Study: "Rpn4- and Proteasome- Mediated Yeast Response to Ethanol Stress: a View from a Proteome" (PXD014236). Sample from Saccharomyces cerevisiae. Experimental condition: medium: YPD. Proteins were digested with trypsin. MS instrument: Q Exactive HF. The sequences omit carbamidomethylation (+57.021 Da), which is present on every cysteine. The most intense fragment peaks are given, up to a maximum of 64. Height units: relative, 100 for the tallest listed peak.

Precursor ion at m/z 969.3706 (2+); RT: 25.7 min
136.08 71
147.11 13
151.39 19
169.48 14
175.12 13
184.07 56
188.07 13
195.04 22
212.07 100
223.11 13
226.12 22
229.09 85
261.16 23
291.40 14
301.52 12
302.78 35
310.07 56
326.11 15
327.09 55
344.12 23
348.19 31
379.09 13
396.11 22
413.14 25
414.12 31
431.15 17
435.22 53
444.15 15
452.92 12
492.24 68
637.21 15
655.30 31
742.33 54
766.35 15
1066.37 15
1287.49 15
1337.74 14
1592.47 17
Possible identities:
* NNDSYGSNNDDSYGSSNK	confident, 99%
Modifications: none
Calculated monoisotopic mass: 1936.7307 Da
Matched intensity: 62%
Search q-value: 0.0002
Protein match: Stress protein DDR48 (DDR48, P18899)
Organism: Saccharomyces cerevisiae
Observed mass: 1936.727 Da
Termini: one end was not made by the enzyme
Labelled peaks:
mz,ion
147.11,y1
261.16,y2
348.19,y3
435.22,y4
492.24,y5
655.30,y6
742.33,y7
1287.49,y12
229.09,b2
344.12,b3
431.15,b4
212.07,b2-NH3
326.11,b3-H2O
327.09,b3-NH3
413.14,b4-H2O
414.12,b4-NH3
136.08,imm Y